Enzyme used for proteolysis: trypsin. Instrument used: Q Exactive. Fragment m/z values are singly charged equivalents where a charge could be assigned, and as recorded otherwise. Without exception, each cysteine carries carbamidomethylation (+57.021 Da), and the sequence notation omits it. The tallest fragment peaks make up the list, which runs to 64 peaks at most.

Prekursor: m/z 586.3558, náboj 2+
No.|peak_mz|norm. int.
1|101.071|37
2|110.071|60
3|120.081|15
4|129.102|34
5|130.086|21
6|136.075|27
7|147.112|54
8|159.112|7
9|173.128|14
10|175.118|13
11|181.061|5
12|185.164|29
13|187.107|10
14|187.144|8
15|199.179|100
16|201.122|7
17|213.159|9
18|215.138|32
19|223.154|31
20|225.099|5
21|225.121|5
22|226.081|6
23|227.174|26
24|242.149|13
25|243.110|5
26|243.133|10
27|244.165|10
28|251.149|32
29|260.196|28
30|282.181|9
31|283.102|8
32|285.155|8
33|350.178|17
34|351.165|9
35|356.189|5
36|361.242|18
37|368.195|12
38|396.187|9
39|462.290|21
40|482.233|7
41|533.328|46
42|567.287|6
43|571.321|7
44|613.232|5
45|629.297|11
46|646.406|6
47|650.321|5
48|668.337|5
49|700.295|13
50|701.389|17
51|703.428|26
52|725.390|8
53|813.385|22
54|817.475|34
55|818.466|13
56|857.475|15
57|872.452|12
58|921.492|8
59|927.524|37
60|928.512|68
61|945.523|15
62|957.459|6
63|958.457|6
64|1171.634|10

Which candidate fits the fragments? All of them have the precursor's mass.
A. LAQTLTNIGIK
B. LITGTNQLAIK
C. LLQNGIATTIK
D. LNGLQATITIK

Choice C (LLQNGIATTIK). b and y ions matched: 2 for A, 4 for B, 10 for C and 5 for D.

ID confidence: 99%
Fragment assignments:
147.112	y1+
260.196	y2+
361.242	y3+
462.290	y4+
533.328	y5+
646.406	y6+
703.428	y7+
817.475	y8+
945.523	y9+
227.174	b2+
129.102	y1-H2O+
130.086	y1-NH3+
927.524	y9-H2O+
928.512	y9-NH3+
199.179	a2+
187.144	int(TI-CO)
215.138	int(TI)
242.149	int(LQ)
285.155	int(NGI)
356.189	int(LQN)
101.071	Q immonium